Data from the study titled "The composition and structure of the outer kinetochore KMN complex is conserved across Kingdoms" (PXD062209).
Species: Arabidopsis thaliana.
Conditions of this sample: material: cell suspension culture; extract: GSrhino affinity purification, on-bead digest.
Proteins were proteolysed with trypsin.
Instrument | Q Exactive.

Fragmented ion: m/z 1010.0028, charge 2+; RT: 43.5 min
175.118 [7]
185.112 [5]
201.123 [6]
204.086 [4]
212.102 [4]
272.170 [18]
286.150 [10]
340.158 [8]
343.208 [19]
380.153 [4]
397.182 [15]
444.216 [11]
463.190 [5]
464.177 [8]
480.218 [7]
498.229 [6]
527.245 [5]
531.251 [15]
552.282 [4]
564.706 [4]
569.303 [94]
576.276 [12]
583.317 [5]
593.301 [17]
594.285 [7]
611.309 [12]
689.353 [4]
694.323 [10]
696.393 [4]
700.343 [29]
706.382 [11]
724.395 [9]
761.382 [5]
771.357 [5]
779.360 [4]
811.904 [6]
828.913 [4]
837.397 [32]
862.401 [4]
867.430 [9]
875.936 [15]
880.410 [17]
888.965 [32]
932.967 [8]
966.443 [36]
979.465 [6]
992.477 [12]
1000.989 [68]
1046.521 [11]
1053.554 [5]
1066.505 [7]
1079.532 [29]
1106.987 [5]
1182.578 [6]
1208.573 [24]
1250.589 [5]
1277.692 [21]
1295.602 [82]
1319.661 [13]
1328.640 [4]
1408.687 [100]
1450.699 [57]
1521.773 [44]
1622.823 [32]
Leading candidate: GPNQTILSEIEHMPEAPR
ID confidence: near certain, 99%
Mods: none; Elemental formula: C86H139N25O29S; Calculated monoisotopic mass: 2017.9891 Da; Matched intensity: 78%; Backbone bonds with an ion: 15 of 17; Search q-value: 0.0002; Observed mass: 2017.991 Da; Residues whose order the peaks leave open: G1-P2, P14-E15
Ion assignments: 175.118: y1, 201.123: int(LS), 212.102: int(PN), 272.170: y2, 340.158: int(PNQ), 343.208: y3, 380.153: b4-17, 397.182: b4, 480.218: b5-18, 498.229: b5, 552.282: y5-17, 569.303: y5, 583.317: a6, 593.301: b6-18, 594.285: b6-17, 611.309: b6, 700.343: y6, 706.382: b7-18, 724.395: b7, 761.382: y13(2+), 811.904: y14(2+), 837.397: y7, 867.430: y15-17(2+), 875.936: y15(2+), 932.967: y16(2+), 966.443: y8, 1000.989: precursor-18(2+), 1053.554: b10, 1079.532: y9, 1182.578: b11, 1208.573: y10, 1295.602: y11, 1319.661: b12, 1408.687: y12, 1450.699: b13, 1521.773: y13, 1622.823: y14